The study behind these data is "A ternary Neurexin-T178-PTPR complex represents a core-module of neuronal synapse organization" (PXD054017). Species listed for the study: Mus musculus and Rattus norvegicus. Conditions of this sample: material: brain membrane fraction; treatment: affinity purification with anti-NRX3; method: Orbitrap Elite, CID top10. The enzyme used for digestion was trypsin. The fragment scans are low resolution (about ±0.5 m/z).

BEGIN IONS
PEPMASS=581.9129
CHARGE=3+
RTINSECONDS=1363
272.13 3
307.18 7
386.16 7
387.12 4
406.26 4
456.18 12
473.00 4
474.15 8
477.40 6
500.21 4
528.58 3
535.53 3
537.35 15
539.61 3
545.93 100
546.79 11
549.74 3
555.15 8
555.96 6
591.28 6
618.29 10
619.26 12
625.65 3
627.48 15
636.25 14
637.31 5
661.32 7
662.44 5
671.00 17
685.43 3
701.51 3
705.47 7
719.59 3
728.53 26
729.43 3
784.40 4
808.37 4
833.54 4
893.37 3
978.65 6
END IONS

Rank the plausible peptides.
QC[Carbamidomethyl]DSYPC[Carbamidomethyl]KNNAVC[Carbamidomethyl]K - very high, 99%

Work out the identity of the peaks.
272.13 [b2-NH3], 307.18 [y2], 386.16 [b3-H2O], 406.26 [y3], 456.18 [b7++], 474.15 [b4-NH3], 477.40 [y4], 545.93 [y9++], 591.28 [y5], 627.48 [y10++], 636.25 [b5-H2O], 671.00 [y11++], 705.47 [y6], 728.53 [y12++], 808.37 [y13++], 833.54 [y7], 893.37 [b7-H2O]

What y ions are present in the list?
y2, y3, y4, y5, y6, y7, y9, y10, y11, y12 and y13.

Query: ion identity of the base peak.
Ion y9++ is the peak at m/z 545.93: the last 9 residues (PCKNNAVCK), charge 2+.

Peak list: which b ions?
b7.